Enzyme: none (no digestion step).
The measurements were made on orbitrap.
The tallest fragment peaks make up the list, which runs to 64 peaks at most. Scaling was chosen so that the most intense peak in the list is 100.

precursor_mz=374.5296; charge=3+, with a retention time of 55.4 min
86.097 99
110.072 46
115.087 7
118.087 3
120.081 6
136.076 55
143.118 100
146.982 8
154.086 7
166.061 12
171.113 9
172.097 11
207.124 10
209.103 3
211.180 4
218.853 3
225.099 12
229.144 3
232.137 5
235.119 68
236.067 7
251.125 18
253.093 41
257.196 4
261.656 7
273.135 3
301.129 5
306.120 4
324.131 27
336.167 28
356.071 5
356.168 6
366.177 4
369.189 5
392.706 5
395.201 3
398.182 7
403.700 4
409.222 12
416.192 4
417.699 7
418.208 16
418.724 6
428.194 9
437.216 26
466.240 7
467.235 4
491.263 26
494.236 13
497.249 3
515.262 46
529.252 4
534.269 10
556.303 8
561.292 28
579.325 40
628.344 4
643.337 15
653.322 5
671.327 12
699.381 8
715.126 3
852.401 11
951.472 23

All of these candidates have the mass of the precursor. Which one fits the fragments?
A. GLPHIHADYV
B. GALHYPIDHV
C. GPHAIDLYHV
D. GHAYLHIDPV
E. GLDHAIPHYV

Answer E: GLDHAIPHYV.

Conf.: confident
Peak labels: y1 +V (118.09) | y3 +HY (418.21) | y4 +P (515.26) | y5 +I (628.34) | y6 +A (699.38) | y7 2+ +H (418.72) | y8 +D (951.47) | b2 +GL (171.11) | b5 +DHA (494.24) | y4-H2O (497.25) | y8-H2O 2+ (467.24) | a2 (143.12) | a5 (466.24) | parent 2+ (561.29) | int PH-CO (207.12) | int HA (209.10) | int DH-CO (225.10) | int PH (235.12) | int DH (253.09) | int HY-CO (273.14) | int HY (301.13) | int DHA (324.13) | int LDH (366.18) | int PHY (398.18) | int LDHA (437.22) | Imm-L/I (86.10) | Imm-H (110.07) | Imm-Y (136.08)